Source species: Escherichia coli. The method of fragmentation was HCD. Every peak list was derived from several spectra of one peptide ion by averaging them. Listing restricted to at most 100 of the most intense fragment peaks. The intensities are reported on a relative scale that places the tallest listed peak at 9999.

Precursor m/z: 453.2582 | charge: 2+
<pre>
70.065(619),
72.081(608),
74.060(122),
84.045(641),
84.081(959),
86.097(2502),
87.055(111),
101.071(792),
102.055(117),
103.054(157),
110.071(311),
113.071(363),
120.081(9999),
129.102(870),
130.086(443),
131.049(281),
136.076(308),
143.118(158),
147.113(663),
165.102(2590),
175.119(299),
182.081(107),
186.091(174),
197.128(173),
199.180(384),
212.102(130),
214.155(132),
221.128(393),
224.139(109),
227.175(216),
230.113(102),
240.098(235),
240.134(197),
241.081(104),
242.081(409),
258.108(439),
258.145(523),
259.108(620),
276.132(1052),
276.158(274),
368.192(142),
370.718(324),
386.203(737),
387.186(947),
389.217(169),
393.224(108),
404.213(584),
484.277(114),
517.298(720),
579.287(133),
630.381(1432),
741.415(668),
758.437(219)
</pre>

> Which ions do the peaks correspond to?
- y1 +K, 147.11
- y2 +E, 276.16
- y3 +Q, 404.21
- y4 +I, 517.30
- y6 +QL, 758.44
- b2 +FQ, 276.13
- b3 +L, 389.22
- y1-H2O, 129.10
- y1-NH3, 130.09
- y2-H2O, 258.15
- y3-H2O, 386.20
- y3-NH3, 387.19
- y6-H2O 2+, 370.72
- b2-NH3, 259.11
- int LI-CO, 199.18
- int LI, 227.18
- int QE-CO, 230.11
- int QE-H2O, 240.10
- int QE, 258.11
- int LIQE, 484.28
- imm. E-H2O, 84.05
- imm. K-NH3, 84.08
- imm. L/I, 86.10
- imm. Q, 101.07
- imm. E, 102.06
- imm. F, 120.08

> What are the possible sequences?
  FQLIQEK - 0.99

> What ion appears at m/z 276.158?
m/z 276.158 represents y2, namely the last 2 residues (EK), charge 1+.

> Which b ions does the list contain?
b2 and b3.

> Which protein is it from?
Crotonobetainyl-CoA reductase (caiA, P60584), residues 276 to 282.

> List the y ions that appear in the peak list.
y1, y2, y3, y4 and y6.